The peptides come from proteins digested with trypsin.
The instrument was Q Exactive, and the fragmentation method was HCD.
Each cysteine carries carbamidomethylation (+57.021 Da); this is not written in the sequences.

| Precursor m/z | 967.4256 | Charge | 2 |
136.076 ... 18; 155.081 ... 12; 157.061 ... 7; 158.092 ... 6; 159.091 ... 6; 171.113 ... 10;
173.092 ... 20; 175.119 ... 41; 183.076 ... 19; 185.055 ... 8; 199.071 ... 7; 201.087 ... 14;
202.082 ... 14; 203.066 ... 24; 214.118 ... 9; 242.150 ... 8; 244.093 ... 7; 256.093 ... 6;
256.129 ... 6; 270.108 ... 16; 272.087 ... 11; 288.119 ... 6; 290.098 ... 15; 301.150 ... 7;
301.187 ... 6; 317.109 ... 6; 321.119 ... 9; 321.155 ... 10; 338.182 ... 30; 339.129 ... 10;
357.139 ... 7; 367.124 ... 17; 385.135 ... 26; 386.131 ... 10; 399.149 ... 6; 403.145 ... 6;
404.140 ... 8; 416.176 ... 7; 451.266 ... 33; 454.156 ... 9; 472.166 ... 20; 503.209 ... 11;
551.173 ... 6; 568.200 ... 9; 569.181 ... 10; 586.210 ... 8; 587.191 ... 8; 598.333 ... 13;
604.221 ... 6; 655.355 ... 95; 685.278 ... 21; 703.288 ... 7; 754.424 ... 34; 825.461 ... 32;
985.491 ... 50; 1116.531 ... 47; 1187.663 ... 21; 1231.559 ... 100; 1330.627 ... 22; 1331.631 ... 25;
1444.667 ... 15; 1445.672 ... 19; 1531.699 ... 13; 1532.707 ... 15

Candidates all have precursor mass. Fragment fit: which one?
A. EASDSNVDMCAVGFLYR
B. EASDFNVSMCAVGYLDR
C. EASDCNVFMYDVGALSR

A: EASDSNVDMCAVGFLYR. b and y ions matched to peaks: 18 for A, 5 for B and 5 for C.

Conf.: firm, 99%
Identified fragments: y1 at 175.119, y2 at 338.182, y3 at 451.266, y4 at 598.333, y5 at 655.355, y6 at 754.424, y7 at 825.461, y8 at 985.491, y9 at 1116.531, y10 at 1231.559, y11 at 1330.627, y12 at 1444.667, y13 at 1531.699, b2 at 201.087, b3 at 288.119, b4 at 403.145, b6 at 604.221, b7 at 703.288, y1-NH3 at 158.092, y2-NH3 at 321.155, b2-H2O at 183.076, b3-H2O at 270.108, b4-H2O at 385.135, b5-H2O at 472.166, b6-H2O at 586.210, b6-NH3 at 587.191, b7-H2O at 685.278, a2 at 173.092, int(AV) at 171.113, int(SD-H2O) at 185.055, int(SN) at 202.082, int(SD) at 203.066, int(NV) at 214.118, int(SDS-H2O) at 272.087, int(SDS) at 290.098, int(SNV) at 301.150, int(DSN) at 317.109, int(SDSN) at 404.140, int(DSNV) at 416.176, Y immonium at 136.076, y11 M+1 at 1331.631, y12 M+1 at 1445.672, y13 M+1 at 1532.707